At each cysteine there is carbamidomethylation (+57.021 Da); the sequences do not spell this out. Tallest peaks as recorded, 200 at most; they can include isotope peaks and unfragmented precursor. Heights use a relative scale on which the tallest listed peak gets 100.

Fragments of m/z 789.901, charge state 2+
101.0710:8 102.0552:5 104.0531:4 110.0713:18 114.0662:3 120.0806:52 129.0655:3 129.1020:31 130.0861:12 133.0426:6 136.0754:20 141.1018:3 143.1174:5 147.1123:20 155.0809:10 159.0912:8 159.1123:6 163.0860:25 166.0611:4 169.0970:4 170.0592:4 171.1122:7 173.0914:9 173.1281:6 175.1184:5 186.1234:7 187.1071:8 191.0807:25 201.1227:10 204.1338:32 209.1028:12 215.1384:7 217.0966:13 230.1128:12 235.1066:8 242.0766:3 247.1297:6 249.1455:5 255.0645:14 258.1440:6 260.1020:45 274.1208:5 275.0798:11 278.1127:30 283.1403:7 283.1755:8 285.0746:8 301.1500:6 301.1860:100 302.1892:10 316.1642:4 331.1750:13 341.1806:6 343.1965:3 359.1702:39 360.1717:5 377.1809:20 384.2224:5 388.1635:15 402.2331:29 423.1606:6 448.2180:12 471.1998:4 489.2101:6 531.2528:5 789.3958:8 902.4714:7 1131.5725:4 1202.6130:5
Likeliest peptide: [Carbamyl]-FSVATQICNITPGK [highly likely]
Chemical formula: C68H111N19O22S; Intensity explained: 76%; Bonds covered: 9 of 13; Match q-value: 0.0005; Order not shown by the fragments: T5-Q6, I7-I10
What each peak is:
- 101.0710: immonium Q
- 120.0806: immonium F
- 129.1020: y1-H2O
- 130.0861: y1-NH3
- 133.0426: immonium C(cam)
- 143.1174: internal VA-CO
- 147.1123: y1
- 155.0809: internal PG
- 163.0860: a1
- 171.1122: internal VA
- 173.0914: internal AT
- 186.1234: y2-H2O
- 187.1071: y2-NH3
- 191.0807: b1
- 204.1338: y2
- 215.1384: internal IT
- 230.1128: internal TQ
- 258.1440: internal SVA
- 260.1020: b2-H2O
- 274.1208: internal IC
- 275.0798: internal CN
- 278.1127: b2
- 283.1403: internal ATQ-H2O
- 283.1755: y3-H2O
- 301.1500: internal ATQ
- 301.1860: y3
- 302.1892: y3 M+1
- 343.1965: internal TQI
- 359.1702: b3-H2O
- 360.1717: b3-H2O M+1
- 377.1809: b3
- 384.2224: y4-H2O
- 388.1635: internal ICN
- 402.2331: y4
- 448.2180: b4
- 489.2101: internal CNIT
- 531.2528: b5-H2O
- 902.4714: y8
- 1131.5725: y10
- 1202.6130: y11

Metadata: Biological source: Rattus norvegicus. Recorded for this sample: method: nanoLC-MS/MS, data-dependent acquisition, label-free. Enzyme: trypsin.